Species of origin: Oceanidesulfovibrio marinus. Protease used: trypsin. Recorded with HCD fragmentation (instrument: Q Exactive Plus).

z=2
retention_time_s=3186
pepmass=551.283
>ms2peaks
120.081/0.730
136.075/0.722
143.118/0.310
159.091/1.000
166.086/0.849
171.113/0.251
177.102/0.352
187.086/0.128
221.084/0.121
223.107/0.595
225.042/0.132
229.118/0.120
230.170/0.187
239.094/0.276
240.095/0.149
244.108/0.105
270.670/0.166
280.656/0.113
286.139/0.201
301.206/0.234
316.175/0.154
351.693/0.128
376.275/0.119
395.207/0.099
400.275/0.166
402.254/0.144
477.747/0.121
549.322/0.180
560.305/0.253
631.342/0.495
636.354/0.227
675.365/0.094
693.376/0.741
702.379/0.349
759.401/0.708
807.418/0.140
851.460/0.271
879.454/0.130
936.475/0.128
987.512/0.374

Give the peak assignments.
166.086 y1, 223.107 y2, 301.206 b1, 402.254 b2, 549.322 b3, 636.354 b4, 693.376 b5, 879.454 b6, 936.475 b7, 675.365 b5-H2O, 851.460 a6, 244.108 GW internal, 120.081 imm. F, 159.091 imm. W, 230.170 whole tag

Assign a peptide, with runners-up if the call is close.
[TMT6plex]-ATFSGWGF [high]

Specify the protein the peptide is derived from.
Formate dehydrogenase accessory protein FdhE (DQK91_10850, A0A6P1ZIW9), residues 286 to 293 (not unique: other genes encoding it, 1).

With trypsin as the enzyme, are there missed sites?
There are none.